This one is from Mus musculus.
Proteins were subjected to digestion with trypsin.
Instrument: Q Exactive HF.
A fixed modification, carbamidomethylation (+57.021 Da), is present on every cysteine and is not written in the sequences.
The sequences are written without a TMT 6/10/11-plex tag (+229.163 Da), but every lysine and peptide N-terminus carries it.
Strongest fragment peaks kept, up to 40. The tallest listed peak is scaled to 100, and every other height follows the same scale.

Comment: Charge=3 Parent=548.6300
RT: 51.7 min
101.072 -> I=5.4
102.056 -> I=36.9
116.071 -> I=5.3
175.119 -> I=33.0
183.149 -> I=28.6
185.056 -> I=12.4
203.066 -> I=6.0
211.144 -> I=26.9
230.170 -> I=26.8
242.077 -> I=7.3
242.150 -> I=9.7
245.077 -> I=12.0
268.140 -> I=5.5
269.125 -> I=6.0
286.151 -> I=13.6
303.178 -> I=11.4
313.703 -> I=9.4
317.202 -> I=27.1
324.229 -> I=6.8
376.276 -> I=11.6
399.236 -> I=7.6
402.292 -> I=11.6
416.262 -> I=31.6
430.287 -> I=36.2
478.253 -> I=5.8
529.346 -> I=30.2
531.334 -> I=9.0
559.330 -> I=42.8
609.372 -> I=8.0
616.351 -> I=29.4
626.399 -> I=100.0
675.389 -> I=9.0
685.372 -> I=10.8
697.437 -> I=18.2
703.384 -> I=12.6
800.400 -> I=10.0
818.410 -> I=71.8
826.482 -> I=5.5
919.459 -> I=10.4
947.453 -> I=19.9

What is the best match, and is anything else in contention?
SLEGSDEAPLLQR
Confidence in the match: 90%

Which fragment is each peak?
mz,ion
175.119,y1
303.178,y2
416.262,y3
529.346,y4
626.399,y5
313.703,y5^2
697.437,y6
826.482,y7
317.202,b1
430.287,b2
559.330,b3
616.351,b4
703.384,b5
818.410,b6
947.453,b7
286.151,y2-NH3
399.236,y3-NH3
609.372,y5-NH3
685.372,b5-H2O
800.400,b6-H2O
402.292,a2
531.334,a3
675.389,a5
919.459,a7
183.149,int(PL-CO)
185.056,int(SD-H2O)
203.066,int(SD)
211.144,int(PL)
242.150,int(LQ)
245.077,int(DE)
324.229,int(PLL)
101.072,imm Q
102.056,imm E
230.170,cleaved tag

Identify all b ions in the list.
b1, b2, b3, b4, b5, b6 and b7.

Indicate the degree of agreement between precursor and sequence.
The expected m/z is 548.6316, making the error -2.9 ppm.